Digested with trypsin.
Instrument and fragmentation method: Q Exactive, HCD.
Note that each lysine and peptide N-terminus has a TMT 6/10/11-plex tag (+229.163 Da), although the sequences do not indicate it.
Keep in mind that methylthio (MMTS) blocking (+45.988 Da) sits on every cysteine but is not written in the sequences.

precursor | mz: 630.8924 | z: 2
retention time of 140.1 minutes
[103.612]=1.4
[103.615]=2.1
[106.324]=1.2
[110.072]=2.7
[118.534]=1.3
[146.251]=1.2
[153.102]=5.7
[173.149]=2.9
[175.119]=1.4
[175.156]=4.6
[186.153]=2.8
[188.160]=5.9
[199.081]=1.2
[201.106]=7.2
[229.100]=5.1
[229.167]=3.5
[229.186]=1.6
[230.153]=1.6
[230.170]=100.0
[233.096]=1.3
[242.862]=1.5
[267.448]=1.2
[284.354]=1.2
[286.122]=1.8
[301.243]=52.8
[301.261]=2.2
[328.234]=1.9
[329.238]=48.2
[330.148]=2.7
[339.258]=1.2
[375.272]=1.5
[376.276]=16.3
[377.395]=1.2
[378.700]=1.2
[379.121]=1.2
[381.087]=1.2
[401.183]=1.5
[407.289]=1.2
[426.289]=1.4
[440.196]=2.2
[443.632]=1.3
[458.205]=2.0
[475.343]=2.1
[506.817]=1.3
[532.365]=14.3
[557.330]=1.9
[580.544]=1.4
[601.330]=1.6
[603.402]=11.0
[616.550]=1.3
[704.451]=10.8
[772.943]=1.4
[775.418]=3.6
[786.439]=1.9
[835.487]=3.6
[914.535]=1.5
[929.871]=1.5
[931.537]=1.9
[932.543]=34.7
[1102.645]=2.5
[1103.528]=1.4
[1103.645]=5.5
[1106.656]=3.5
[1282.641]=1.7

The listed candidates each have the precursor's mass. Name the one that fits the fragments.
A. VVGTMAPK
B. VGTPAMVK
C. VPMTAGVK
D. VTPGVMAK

Candidate C, VPMTAGVK. Ion matches (b and y): 3 for A, 5 for B, 11 for C and 3 for D.

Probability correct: 99%
Assignments: 201.106 -> internal PM-CO, 229.100 -> internal PM, 230.170 -> whole tag, 233.096 -> internal MT, 301.243 -> a1, 329.238 -> b1, 330.148 -> internal PMT, 376.276 -> y1, 401.183 -> internal PMTA, 426.289 -> b2, 458.205 -> internal PMTAG, 475.343 -> y2, 532.365 -> y3, 557.330 -> b3, 603.402 -> y4, 704.451 -> y5, 786.439 -> b6, 835.487 -> y6, 914.535 -> y7-H2O, 932.543 -> y7